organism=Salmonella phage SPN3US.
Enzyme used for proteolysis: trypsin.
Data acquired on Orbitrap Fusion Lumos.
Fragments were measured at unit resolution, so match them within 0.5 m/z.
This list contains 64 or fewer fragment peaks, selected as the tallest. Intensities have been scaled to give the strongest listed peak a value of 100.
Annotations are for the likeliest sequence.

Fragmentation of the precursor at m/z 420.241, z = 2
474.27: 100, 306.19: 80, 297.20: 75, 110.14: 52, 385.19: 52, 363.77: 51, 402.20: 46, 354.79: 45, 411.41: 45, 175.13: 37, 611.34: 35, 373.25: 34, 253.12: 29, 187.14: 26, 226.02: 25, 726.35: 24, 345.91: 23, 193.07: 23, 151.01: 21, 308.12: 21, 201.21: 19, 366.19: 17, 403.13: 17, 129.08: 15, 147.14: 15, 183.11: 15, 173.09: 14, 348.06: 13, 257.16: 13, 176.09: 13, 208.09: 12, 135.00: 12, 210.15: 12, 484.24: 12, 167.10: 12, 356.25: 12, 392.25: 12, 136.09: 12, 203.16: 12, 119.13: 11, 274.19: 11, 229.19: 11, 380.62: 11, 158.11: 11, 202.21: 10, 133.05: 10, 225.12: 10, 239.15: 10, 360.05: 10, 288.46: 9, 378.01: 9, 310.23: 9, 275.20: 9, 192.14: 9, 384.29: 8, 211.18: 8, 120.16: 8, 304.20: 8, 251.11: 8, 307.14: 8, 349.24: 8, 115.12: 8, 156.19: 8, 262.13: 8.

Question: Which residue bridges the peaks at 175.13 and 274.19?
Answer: With a residue mass of 99.07, valine (V) matches the gap of 99.06.

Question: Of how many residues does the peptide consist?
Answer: Length: 7 residues.

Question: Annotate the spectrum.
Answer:
474.27 → y4
306.19 → y5++
110.14 → imm. H
363.77 → y6++
411.41 → precursor-H2O++
175.13 → y1
611.34 → y5
373.25 → y3
726.35 → y6
201.21 → a2
366.19 → b3
348.06 → b3-H2O
257.16 → y2-NH3
356.25 → y3-NH3
274.19 → y2
229.19 → b2
158.11 → y1-NH3

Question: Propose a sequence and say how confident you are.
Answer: LDHTVVR
Reliability: 99%